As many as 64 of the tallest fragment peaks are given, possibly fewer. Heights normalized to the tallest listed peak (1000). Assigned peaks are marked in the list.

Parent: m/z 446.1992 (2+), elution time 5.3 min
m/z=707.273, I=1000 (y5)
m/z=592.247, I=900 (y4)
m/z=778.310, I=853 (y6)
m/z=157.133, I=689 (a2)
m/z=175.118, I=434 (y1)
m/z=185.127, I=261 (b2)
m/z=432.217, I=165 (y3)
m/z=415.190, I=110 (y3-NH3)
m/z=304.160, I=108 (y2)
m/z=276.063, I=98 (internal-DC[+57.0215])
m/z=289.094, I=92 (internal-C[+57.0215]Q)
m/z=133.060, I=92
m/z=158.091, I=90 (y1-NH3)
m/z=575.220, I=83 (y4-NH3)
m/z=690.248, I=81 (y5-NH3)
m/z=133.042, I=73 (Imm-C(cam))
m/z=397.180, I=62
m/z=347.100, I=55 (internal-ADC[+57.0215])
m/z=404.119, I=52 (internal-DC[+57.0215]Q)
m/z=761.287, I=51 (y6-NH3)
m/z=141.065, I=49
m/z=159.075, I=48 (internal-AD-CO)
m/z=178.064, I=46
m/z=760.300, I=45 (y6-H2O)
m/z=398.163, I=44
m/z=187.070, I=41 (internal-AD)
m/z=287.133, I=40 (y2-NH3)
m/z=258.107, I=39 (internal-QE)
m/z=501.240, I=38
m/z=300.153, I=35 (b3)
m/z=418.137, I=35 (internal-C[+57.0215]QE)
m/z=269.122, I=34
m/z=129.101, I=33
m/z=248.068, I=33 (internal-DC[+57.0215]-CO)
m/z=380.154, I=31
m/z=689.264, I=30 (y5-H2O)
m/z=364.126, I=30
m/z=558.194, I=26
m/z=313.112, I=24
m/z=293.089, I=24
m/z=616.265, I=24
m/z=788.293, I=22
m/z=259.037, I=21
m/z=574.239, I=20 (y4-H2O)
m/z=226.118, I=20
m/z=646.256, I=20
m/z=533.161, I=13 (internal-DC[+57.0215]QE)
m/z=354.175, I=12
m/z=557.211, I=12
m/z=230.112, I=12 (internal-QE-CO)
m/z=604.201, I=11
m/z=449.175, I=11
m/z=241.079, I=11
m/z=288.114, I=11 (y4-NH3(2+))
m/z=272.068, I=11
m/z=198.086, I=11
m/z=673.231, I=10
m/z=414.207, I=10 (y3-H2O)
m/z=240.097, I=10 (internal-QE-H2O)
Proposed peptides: {"LADC[+57.0215]QER": "90%"}
Modified residues: carbamidomethylation on C4 | Calculated monoisotopic mass: 890.3916 Da | Precursor mass error: -8.7 ppm | Residues whose order the peaks leave open: none

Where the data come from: The proteins were cleaved with trypsin. Instrument: Q Exactive HF (fragmentation by HCD).